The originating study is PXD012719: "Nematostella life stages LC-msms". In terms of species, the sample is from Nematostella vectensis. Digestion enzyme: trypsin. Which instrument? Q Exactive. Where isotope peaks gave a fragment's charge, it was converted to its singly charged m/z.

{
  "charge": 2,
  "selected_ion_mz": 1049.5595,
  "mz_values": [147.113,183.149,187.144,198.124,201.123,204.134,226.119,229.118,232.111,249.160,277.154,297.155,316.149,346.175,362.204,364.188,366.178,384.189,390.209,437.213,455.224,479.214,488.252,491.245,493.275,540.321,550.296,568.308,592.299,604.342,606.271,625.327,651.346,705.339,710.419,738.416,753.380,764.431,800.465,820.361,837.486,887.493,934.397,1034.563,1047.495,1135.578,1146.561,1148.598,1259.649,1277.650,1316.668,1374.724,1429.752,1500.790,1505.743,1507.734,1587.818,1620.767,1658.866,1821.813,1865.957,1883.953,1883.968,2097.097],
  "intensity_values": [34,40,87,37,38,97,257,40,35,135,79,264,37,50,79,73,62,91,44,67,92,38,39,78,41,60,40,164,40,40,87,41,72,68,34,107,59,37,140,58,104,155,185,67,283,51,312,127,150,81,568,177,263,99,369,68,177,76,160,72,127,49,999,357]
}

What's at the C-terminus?
The residue is lysine (K).

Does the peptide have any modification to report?
The answer is no.

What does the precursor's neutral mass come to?
Evaluating 2 × (m/z − 1.00728) gives 2097.104 Da.

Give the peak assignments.
147.113 (y1); 187.144 (a2); 198.124 (internal PQ-CO); 204.134 (y2); 226.119 (internal PQ); 297.155 (internal PQA); 362.204 (y4); 384.189 (internal PQAS); 455.224 (internal PQASA); 491.245 (y5); 493.275 (b5-H2O); 568.308 (internal PQASAL); 606.271 (y6); 651.346 (b7-H2O); 705.339 (y7); 764.431 (b8-H2O); 820.361 (y8); 1047.495 (y10); 1146.561 (y11); 1259.649 (y12); 1316.668 (y13); 1429.752 (y14); 1500.790 (y15); 1587.818 (y16); 1658.866 (y17); 1865.957 (y19-H2O); 1883.968 (y19)

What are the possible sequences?
1. TIPQASALGLVLNDVDESAGK, secure

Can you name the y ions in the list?
y1, y2, y4, y5, y6, y7, y8, y10, y11, y12, y13, y14, y15, y16, y17 and y19.

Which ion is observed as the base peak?
The identity of the m/z 1883.968 peak is y19: the last 19 residues (PQASALGLVLNDVDESAGK), charge 1+.